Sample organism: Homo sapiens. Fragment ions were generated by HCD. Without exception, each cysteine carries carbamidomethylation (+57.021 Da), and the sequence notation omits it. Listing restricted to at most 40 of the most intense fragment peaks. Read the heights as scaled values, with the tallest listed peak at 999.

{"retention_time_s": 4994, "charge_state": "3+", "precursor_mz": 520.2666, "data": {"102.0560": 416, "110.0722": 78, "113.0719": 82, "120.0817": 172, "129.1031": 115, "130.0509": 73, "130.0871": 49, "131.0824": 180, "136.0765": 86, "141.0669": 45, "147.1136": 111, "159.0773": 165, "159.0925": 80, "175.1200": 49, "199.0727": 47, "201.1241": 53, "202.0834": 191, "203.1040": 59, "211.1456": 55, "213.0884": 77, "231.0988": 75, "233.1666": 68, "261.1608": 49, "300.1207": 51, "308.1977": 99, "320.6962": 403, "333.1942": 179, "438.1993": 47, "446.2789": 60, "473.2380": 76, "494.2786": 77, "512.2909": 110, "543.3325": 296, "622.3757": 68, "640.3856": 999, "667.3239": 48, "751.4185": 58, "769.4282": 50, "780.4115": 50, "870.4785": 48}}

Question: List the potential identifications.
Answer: {"GTSNLSETEPPLWK": "confident, 99%"}

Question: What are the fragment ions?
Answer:
y1+ 147.1136
y2+ 333.1942
y3+ 446.2789
y4+ 543.3325
y5+ 640.3856
y5++ 320.6962
y6+ 769.4282
y7+ 870.4785
b2+ 159.0773
b5+ 473.2380
y1-H2O+ 129.1031
y1-NH3+ 130.0871
y6-H2O+ 751.4185
b2-H2O+ 141.0669
a2+ 131.0824
internal LS 201.1241
internal SN 202.0834
internal ET-CO 203.1040
internal PL 211.1456
internal ET-H2O 213.0884
internal ET 231.0988
internal PPL 308.1977
internal PPLW 494.2786
immonium E 102.0560
immonium W 159.0925